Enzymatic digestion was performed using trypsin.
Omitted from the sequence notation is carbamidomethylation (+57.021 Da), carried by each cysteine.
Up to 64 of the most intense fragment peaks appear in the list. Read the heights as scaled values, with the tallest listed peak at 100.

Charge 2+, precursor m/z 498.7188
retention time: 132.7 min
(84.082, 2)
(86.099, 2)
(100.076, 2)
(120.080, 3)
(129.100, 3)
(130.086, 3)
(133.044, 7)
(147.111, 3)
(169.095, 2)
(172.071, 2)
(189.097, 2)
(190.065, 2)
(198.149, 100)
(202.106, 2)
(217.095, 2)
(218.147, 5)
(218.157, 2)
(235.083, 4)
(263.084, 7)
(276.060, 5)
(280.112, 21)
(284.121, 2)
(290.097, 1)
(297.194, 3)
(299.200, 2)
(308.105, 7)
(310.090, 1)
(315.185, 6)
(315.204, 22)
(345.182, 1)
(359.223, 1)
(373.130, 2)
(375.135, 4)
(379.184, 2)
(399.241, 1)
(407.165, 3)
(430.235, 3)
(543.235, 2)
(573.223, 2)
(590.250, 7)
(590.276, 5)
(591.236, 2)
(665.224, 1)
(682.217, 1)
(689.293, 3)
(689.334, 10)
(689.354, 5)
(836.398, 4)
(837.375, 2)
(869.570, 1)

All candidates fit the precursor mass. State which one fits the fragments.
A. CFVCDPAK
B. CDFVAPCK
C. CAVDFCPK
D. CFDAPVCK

A
The b and y ions that match come to 11 for A, 3 for B, 2 for C and 6 for D.

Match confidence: 0.99
Explained peaks: {"84.082": "Imm-K-NH3", "120.080": "Imm-F", "129.100": "y1-H2O", "130.086": "y1-NH3", "133.044": "a1", "147.111": "y1", "218.147": "y2", "280.112": "a2", "284.121": "int. DPA", "290.097": "b2-H2O", "297.194": "y3-H2O", "308.105": "b2", "315.204": "y3", "345.182": "y6++", "375.135": "int. VCD", "379.184": "a3", "407.165": "b3", "430.235": "y4", "573.223": "y5-NH3", "590.250": "y5", "682.217": "b5", "689.334": "y6", "836.398": "y7"}